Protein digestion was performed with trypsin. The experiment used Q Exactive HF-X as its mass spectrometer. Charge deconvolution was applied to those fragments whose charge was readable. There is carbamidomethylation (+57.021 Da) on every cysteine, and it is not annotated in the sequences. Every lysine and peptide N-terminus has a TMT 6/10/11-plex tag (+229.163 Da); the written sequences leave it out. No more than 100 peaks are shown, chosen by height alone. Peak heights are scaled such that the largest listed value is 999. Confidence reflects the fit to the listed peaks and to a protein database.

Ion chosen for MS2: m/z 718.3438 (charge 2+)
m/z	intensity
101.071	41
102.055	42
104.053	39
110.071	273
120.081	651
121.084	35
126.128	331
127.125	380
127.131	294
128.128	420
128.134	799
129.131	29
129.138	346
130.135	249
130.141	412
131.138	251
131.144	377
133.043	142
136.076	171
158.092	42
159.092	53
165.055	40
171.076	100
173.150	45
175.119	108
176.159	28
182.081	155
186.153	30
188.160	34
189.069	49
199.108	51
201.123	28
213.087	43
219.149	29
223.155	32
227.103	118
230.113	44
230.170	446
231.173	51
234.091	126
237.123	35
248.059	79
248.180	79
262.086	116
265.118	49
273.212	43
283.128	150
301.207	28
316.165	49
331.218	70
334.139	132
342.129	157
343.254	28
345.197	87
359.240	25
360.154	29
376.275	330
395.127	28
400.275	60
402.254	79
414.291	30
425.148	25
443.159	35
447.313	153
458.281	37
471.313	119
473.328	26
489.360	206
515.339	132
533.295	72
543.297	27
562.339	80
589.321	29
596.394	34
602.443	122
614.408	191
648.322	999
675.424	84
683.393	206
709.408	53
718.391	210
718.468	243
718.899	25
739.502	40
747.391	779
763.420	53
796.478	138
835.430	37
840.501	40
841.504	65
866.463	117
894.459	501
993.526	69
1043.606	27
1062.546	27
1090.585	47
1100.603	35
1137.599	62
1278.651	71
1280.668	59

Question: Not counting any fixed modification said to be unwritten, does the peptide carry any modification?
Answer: None.

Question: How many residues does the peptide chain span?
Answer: Residue count: 10.

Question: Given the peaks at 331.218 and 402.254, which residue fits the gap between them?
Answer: Between the peaks lies a gap of 71.036, matching alanine (A), for which the residue mass is 71.037.

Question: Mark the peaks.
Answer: 648.322 is b4, 128.134 is tag reporter, 747.391 is b5, 120.081 is F immonium, 894.459 is b6, 230.170 is intact tag, 128.128 is tag reporter, 130.141 is tag reporter, 127.125 is tag reporter, 131.144 is tag reporter, 129.138 is tag reporter, 126.128 is tag reporter, 127.131 is tag reporter, 131.138 is tag reporter, 130.135 is tag reporter, 136.076 is Y immonium, 182.081 is y1, 283.128 is y2, 133.043 is C(cam) immonium, 866.463 is a6, 402.254 is b2, 533.295 is b3, 331.218 is b1, 993.526 is b7, 231.173 is intact tag 13C, 265.118 is y2-H2O, 104.053 is M immonium, 443.159 is y3, 121.084 is F immonium 13C, 129.131 is tag reporter, 425.148 is y3-H2O

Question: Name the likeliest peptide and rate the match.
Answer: TAMDVFVCTY - high, 99%